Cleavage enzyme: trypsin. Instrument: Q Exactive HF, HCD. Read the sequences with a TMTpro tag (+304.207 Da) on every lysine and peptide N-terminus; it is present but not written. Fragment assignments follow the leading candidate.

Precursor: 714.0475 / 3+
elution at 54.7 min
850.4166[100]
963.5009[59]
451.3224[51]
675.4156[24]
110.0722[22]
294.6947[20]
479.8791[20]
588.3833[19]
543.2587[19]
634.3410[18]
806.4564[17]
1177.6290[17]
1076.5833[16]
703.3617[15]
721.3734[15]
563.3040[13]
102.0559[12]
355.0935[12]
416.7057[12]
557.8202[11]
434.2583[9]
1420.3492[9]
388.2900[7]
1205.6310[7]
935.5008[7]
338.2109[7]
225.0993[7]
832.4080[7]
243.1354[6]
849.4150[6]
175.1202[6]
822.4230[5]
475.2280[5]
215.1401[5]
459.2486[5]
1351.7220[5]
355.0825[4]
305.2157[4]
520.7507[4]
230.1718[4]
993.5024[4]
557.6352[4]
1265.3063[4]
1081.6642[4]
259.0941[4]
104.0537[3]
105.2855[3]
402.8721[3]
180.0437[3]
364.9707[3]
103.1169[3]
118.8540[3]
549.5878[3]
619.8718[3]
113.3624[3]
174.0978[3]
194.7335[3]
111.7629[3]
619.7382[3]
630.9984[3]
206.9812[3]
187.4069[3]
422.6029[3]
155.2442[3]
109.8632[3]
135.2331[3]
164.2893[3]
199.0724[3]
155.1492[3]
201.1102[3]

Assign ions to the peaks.
451.3224 [y1]; 588.3833 [y2]; 294.6947 [y2 2+]; 675.4156 [y3]; 338.2109 [y3 2+]; 806.4564 [y4]; 935.5008 [y5]; 1177.6290 [y7]; 434.2583 [b1]; 563.3040 [b2]; 634.3410 [b3]; 721.3734 [b4]; 850.4166 [b5]; 963.5009 [b6]; 1076.5833 [b7]; 1205.6310 [b8]; 459.2486 [y5-H2O 2+]; 703.3617 [b4-H2O]; 832.4080 [b5-H2O]; 822.4230 [a5]; 215.1401 [EI-CO internal]; 225.0993 [SH internal]; 243.1354 [EI internal]; 259.0941 [EE internal]; 102.0559 [imm(E)]; 104.0537 [imm(M)]; 110.0722 [imm(H)]; 305.2157 [cleaved tag]

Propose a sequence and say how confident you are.
EEASEILEEMSHK (secure)

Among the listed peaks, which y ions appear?
y1, y2, y3, y4, y5 and y7.